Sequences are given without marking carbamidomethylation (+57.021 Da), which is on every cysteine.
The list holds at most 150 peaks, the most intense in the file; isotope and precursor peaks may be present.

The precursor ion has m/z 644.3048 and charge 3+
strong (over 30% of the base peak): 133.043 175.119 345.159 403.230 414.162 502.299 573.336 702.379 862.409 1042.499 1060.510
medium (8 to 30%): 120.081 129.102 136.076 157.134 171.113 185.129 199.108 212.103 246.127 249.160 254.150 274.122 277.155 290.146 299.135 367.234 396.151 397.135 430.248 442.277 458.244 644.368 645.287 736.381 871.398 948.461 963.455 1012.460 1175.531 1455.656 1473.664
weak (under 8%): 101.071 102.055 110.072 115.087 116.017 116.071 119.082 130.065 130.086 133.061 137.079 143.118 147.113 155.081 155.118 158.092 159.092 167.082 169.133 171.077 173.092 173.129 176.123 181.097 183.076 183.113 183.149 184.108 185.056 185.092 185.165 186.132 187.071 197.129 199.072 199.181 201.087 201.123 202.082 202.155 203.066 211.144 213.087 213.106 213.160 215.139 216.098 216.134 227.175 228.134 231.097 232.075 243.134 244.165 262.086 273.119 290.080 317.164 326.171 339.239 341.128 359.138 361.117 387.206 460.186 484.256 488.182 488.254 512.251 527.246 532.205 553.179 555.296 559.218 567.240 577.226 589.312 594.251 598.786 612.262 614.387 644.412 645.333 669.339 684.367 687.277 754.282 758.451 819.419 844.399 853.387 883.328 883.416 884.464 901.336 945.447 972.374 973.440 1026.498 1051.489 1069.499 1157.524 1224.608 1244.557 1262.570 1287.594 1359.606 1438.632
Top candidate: IACLPNSDPTCEAVLDR
Match confidence: 0.99
Precursor error: +0.1 ppm
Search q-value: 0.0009
Precursor neutral mass: 1929.893 Da
Peaks accounted for: 102.055 [immonium E] | 133.043 [immonium C(cam)] | 143.118 [internal AV-CO] | 157.134 [a_2] | 158.092 [y_1-NH3] | 171.113 [internal AV] | 173.092 [internal EA-CO] | 175.119 [y_1] | 176.123 [y_1 M+1] | 181.097 [internal PT-H2O] | 183.076 [internal EA-H2O] | 183.149 [internal LP-CO] | 184.108 [internal PN-CO] | 185.056 [internal SD-H2O] | 185.092 [internal DP-CO] | 185.129 [b_2] | 185.165 [internal VL-CO] | 186.132 [b_2 M+1] | 199.108 [internal PT] | 201.087 [internal EA] | 202.082 [internal NS] | 203.066 [internal SD] | 211.144 [internal LP] | 212.103 [internal PN] | 213.087 [internal DP] | 213.106 [internal PN M+1] | 213.160 [internal VL] | 232.075 [internal AC] | 246.127 [internal CL-CO] | 262.086 [internal TC] | 273.119 [y_2-NH3] | 274.122 [internal CL] | 290.080 [internal CE] | 290.146 [y_2] | 299.135 [internal PNS] | 317.164 [a_3] | 341.128 [internal PTC-H2O] | 345.159 [b_3] | 359.138 [internal PTC] | 361.117 [internal CEA] | 403.230 [y_3] | 414.162 [internal PNSD] | 430.248 [a_4] | 458.244 [b_4] | 460.186 [internal CEAV] | 488.182 [internal PTCE] | 502.299 [y_4] | 555.296 [b_5] | 559.218 [internal PTCEA] | 573.336 [y_5] | 612.262 [internal PNSDPT] | 669.339 [b_6] | 684.367 [y_6-H2O] | 702.379 [y_6] | 844.399 [y_7-H2O] | 853.387 [b_8-H2O] | 862.409 [y_7] | 871.398 [b_8] | 945.447 [y_8-H2O] | 963.455 [y_8] | 1042.499 [y_9-H2O] | 1051.489 [b_10-H2O] | 1060.510 [y_9] | 1069.499 [b_10] | 1157.524 [y_10-H2O] | 1175.531 [y_10] | 1244.557 [y_11-H2O] | 1262.570 [y_11] | 1455.656 [y_13-H2O] | 1473.664 [y_13]

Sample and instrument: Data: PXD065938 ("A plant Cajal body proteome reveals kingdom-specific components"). Organism: Nicotiana benthamiana. Experimental condition: material: leaf; extract: streptavidin-enriched biotinylated proteins; treatment: biotin labelling; method: Q Exactive HF, top7; pooled peak list. Protease used: trypsin. These are deconvoluted peaks, so an ion of higher charge, the precursor included, can appear at its 1+ m/z.